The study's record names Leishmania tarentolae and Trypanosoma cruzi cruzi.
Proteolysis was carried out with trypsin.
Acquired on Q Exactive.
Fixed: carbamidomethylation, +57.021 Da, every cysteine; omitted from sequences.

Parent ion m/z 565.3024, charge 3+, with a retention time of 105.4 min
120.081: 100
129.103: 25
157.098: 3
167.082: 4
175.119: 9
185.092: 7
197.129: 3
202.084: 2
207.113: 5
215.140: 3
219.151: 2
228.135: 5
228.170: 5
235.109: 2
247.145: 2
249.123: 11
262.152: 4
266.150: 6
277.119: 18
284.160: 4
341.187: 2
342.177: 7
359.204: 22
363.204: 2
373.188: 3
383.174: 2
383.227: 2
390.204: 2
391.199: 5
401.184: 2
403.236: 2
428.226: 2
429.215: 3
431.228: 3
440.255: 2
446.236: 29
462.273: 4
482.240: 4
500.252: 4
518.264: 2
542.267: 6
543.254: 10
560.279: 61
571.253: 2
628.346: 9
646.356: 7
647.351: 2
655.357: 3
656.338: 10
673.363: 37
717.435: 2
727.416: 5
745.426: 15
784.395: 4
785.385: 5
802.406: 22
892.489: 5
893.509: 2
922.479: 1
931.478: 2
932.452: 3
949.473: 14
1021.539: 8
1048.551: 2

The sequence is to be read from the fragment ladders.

Precursor (3+) at m/z 565.3024: neutral mass 1692.885 Da.

y series, read from the C-terminus, starting from water plus a proton (19.018):
y1 175.119: +156.101 = R
y2 262.152: +87.033 = S
y3 359.204: +97.052 = P
y4 446.236: +87.032 = S
y5 560.279: +114.043 = N
y6 673.363: +113.084 = L/I
y7 802.406: +129.043 = E
y8 949.473: +147.067 = F
y9 1048.551: +99.078 = V
Last y ion to whole peptide (MH+): 645.34 = a gap that this step does not resolve

b series from the N-terminal end, starting value H+ (1.007):
b2 228.170: +227.163 = possibly K + V
b4 462.273: +234.103 = possibly A + Y, or F + S, or H + P
b6 646.356: +184.083 = possibly P + S
b7 745.426: +99.070 = V
b8 892.489: +147.063 = F
b9 1021.539: +129.050 = E

That gives <227.163><234.103><184.083>VFELNSPSR; these steps do not settle the rest. I and L are not distinguished.

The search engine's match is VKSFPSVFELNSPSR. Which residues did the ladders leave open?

VK weighs 227.163, for the gap of 227.163.
SF weighs 234.100, for the gap of 234.103.
PS weighs 184.085, for the gap of 184.083.
Total: 1692.884 Da calculated, 1692.885 Da from the precursor.

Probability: 98%
Peak assignments: immonium F = 120.081; internal-PS-CO = 157.098; internal-PS-H2O = 167.082; y1+ = 175.119; internal-PS = 185.092; internal-NS = 202.084; internal-SF-CO = 207.113; internal-VF-CO = 219.151; internal-LN = 228.135; b2+ = 228.170; internal-SF = 235.109; internal-VF = 247.145; internal-FE-CO = 249.123; y2+ = 262.152; internal-PSV-H2O = 266.150; internal-FE = 277.119; internal-PSV = 284.160; y3-NH3+ = 342.177; y3+ = 359.204; internal-KSF = 363.204; internal-FEL = 390.204; y4-H2O+ = 428.226; internal-FPSV = 431.228; y4+ = 446.236; b4+ = 462.273; y5-H2O+ = 542.267; y5-NH3+ = 543.254; y5+ = 560.279; b6-H2O+ = 628.346; b6+ = 646.356; y6-H2O+ = 655.357; y6-NH3+ = 656.338; y6+ = 673.363; b7-H2O+ = 727.416; b7+ = 745.426; y7-H2O+ = 784.395; y7-NH3+ = 785.385; y7+ = 802.406; b8+ = 892.489; y8-NH3+ = 932.452; y8+ = 949.473; b9+ = 1021.539; y9+ = 1048.551